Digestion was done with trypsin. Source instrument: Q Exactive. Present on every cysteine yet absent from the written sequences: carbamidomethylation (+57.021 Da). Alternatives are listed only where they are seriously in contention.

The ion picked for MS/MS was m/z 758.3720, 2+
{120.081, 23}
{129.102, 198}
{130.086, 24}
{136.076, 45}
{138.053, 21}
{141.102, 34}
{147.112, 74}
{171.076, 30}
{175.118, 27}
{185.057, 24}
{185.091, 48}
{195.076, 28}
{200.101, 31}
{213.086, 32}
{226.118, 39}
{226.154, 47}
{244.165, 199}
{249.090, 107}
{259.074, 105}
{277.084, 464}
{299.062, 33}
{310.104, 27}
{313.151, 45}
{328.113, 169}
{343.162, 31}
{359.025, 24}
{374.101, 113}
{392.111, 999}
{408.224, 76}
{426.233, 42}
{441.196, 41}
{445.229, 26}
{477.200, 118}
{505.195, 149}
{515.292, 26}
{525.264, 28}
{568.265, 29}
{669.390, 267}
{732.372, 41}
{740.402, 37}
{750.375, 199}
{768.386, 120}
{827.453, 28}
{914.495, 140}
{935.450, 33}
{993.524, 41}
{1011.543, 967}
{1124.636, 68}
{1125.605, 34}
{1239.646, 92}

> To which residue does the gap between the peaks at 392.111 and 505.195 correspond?
Here the gap is 113.084, a match for leucine or isoleucine (L/I) with its residue mass of 113.084.

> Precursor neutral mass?
(m/z − 1.00728) × 2 = 1514.729 Da.

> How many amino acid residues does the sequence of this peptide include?
Its length is 14 residues.

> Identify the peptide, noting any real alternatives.
M[+15.9949]EDLPSGTPQSLPK - 0.99

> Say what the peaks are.
- 147.112: y_1+
- 244.165: y_2+
- 669.390: y_6+
- 827.453: y_8+
- 914.495: y_9+
- 1011.543: y_10+
- 1124.636: y_11+
- 1239.646: y_12+
- 277.084: b_2+
- 392.111: b_3+
- 505.195: b_4+
- 129.102: y_1-H2O+
- 130.086: y_1-NH3+
- 226.154: y_2-H2O+
- 213.086: b_2-CH4SO+
- 259.074: b_2-H2O+
- 328.113: b_3-CH4SO+
- 374.101: b_3-H2O+
- 441.196: b_4-CH4SO+
- 249.090: a_2+
- 477.200: a_4+
- 185.091: PS internal
- 226.118: PQ internal
- 313.151: PQS internal
- 343.162: PSGT internal
- 426.233: PQSL internal

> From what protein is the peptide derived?
Protein piccolo (PCLO, F7HKA9, Macaca mulatta), residues 1273 to 1286; number of other genes with the same peptide: 1.

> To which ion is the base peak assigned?
The identity of the m/z 392.111 peak is b_3+: the first 3 residues (MED), charge 1+.

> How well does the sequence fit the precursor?
The computed m/z is 758.3716; the error is therefore +0.5 ppm.

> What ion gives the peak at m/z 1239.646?
The identity of the m/z 1239.646 peak is y_12+: the last 12 residues (DLPSGTPQSLPK), charge 1+.